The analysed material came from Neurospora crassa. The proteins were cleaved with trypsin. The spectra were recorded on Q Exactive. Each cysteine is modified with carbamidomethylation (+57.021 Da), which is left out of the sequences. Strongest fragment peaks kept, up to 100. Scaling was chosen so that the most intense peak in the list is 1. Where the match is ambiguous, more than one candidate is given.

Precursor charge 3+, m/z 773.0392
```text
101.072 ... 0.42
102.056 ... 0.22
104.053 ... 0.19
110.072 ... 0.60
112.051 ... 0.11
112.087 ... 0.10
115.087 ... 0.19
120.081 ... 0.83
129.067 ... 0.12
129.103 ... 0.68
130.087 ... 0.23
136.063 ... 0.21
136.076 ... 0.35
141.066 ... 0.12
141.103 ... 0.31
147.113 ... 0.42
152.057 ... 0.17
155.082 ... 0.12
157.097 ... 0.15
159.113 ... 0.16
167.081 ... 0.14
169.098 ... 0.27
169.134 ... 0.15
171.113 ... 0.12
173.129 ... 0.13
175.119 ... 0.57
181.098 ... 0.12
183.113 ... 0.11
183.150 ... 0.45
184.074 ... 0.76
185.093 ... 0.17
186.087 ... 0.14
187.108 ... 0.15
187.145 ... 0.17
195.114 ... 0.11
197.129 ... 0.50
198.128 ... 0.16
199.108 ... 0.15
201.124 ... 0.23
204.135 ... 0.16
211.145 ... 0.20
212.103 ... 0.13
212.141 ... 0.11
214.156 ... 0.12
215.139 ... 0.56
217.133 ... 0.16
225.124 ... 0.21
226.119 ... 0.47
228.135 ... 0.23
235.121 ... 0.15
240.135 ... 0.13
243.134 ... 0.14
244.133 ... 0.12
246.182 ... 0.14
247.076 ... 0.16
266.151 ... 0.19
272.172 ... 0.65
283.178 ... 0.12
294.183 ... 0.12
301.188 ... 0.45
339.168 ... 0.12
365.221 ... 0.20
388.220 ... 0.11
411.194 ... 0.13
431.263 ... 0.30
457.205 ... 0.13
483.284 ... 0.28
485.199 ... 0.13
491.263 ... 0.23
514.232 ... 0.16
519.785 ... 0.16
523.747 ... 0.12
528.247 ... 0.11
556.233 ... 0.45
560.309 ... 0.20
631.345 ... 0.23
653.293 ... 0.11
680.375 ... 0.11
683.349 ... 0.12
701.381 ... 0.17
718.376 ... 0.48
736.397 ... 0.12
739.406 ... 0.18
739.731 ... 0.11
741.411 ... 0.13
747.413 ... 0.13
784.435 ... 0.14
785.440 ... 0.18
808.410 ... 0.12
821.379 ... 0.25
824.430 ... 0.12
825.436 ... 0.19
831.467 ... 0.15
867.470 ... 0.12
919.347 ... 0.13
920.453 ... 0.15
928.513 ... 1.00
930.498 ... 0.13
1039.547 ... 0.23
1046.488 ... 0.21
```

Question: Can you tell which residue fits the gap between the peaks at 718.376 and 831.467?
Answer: Subtraction gives 113.091, which matches the residue mass of leucine or isoleucine (L/I) (113.084).

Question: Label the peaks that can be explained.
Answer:
y1	147.113
y2	246.182
y4	431.263
y5	560.309
y6	631.345
y7	718.376
y8	831.467
y9	928.513
b8	919.347
y1-H2O	129.103
y1-NH3	130.087
y10-NH3	1039.547
y10-H2O(2+)	519.785
b4-H3PO4	485.199
b5-H3PO4	556.233
b6-H3PO4	653.293
b8-H3PO4	821.379
b8-H3PO4(2+)	411.194
b9-H3PO4	920.453
internal AVG	228.135
internal APP	266.151
internal PPAV	365.221
imm. Q	101.072
imm. E	102.056
imm. M	104.053
imm. H	110.072
imm. F	120.081

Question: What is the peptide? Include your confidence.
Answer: MS(ph)FHAPPAVGSVQPLSAEGQVK
Estimated confidence: near certain